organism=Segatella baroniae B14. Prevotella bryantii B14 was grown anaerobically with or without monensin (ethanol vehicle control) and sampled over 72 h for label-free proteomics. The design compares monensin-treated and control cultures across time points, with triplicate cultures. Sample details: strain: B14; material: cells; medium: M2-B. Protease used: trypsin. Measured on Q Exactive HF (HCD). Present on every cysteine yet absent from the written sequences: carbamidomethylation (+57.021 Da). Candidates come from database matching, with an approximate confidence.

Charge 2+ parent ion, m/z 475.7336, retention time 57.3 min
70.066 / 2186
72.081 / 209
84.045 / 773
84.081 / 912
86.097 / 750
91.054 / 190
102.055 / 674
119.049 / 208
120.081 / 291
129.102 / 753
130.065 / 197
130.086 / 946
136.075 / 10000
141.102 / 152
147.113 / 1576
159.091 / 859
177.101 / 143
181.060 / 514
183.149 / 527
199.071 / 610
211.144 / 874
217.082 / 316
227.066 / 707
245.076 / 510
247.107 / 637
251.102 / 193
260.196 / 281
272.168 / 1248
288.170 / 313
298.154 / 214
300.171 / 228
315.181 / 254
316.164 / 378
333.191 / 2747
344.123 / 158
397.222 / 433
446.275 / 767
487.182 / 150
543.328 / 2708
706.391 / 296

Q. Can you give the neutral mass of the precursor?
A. Using (m/z − 1.00728) × 2, the mass is 949.453 Da.

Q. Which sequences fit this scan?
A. EDYPLWK, 99%

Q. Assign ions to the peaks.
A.
ion	m/z
imm. Y	136.075
y2	333.191
y4	543.328
imm. P	70.066
y1	147.113
y4^2	272.168
y1-17	130.086
imm. K-17	84.081
int(PL)	211.144
imm. W	159.091
imm. E-18	84.045
y3	446.275
y1-18	129.102
imm. L/I	86.097
b2-18	227.066
a1	102.055
int(PL-28)	183.149
b2	245.076
int(PLW)	397.222
y2-17	316.164
a2	217.082
y5	706.391
y2-18	315.181
int(LW)	300.171
b4-18	487.182